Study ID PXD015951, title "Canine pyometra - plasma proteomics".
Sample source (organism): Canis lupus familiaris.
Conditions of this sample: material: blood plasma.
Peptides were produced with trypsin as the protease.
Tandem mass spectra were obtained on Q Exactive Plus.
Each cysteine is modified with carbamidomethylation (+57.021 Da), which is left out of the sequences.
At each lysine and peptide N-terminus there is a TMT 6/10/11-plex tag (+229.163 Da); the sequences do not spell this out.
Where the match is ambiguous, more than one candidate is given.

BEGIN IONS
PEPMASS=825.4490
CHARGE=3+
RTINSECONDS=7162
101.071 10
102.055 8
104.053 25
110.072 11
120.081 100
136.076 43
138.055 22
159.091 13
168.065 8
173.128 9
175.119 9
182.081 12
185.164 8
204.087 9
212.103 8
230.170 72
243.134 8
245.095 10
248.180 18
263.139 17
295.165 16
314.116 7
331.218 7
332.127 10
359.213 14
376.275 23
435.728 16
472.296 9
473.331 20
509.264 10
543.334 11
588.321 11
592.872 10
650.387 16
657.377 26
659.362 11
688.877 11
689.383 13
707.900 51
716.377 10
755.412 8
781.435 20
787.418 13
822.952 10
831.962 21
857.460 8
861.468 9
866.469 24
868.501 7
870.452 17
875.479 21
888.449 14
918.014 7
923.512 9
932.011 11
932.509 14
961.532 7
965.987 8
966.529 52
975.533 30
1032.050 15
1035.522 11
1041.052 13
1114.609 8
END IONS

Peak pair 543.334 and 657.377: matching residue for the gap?
For a gap of 114.043, the match is asparagine (N), with residue mass 114.043.

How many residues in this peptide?
It contains 18 residues.

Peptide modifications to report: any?
None.

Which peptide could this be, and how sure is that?
ELANLGKDDFTSLSMVLY, very strong, 99%

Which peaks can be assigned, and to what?
  102.055 Imm-E
  104.053 Imm-M
  120.081 Imm-F
  136.076 Imm-Y
  182.081 y1
  230.170 intact tag
  295.165 y2
  331.218 a1
  359.213 b1
  472.296 b2
  543.334 b3
  588.321 int(KDD)
  592.872 b7^2
  650.387 b8^2
  657.377 b4
  707.900 b9^2
  781.435 b10^2
  822.952 b11-H2O^2
  831.962 b11^2
  866.469 b12-H2O^2
  875.479 b12^2
  923.512 b13-NH3^2
  932.011 b13^2
  932.509 b13^2+i
  966.529 b14-H2O^2
  975.533 b14^2
  1032.050 b15-H2O^2
  1041.052 b15^2

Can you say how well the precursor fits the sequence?
Calculated m/z 825.4466 implies an error of +2.9 ppm.

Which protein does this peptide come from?
Vitamin D-binding protein (GC, A0A8P0TJY2), residues 48 to 65.